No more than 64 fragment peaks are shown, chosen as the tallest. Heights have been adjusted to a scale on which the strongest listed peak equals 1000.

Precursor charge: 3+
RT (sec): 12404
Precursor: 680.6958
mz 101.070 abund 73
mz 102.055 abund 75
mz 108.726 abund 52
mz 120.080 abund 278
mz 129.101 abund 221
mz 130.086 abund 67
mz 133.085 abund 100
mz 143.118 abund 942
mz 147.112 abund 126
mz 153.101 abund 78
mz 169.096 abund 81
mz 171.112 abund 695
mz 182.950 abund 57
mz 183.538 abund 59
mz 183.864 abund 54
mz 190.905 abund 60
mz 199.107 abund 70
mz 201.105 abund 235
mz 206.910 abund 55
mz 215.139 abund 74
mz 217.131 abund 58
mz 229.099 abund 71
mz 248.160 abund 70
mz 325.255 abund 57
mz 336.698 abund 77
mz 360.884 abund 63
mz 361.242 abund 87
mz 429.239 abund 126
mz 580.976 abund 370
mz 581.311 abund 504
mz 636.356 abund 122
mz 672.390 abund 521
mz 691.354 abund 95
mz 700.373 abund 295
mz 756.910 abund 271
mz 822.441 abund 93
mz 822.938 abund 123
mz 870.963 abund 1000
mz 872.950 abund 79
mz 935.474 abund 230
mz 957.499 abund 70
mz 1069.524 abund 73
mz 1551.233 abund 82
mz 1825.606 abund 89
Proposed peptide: GLEPMLEASRNGLPVDITK, 99%
Monoisotopic mass: 2039.0721 Da | Intensity explained: 77% | Cleavages seen: 9 of 18 | Species: Homo sapiens | Measured neutral mass: 2039.066 Da | Order taken from the database: G1-L2, E7-L13, P14-D16
Marked peaks:
102.055  immonium E
129.101  y1-H2O
130.086  y1-NH3
143.118  a2
147.112  y1
153.101  b2-H2O
171.112  b2
201.105  int PM-CO
215.139  int IT
229.099  int PM
248.160  y2
336.698  y6++
361.242  y3
580.976  y16+++
581.311  y16+++ iso1
672.390  y6
700.373  y13++
756.910  y14++
822.441  y15++
822.938  y15++ iso1
870.963  y16++
935.474  y17++

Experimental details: Organism(s): Homo sapiens. Experimental condition: material: colorectal tissue, microdissected cells (FFPE); clinical group: normal mucosa. Protease for the digest: trypsin. Fragmentation = HCD.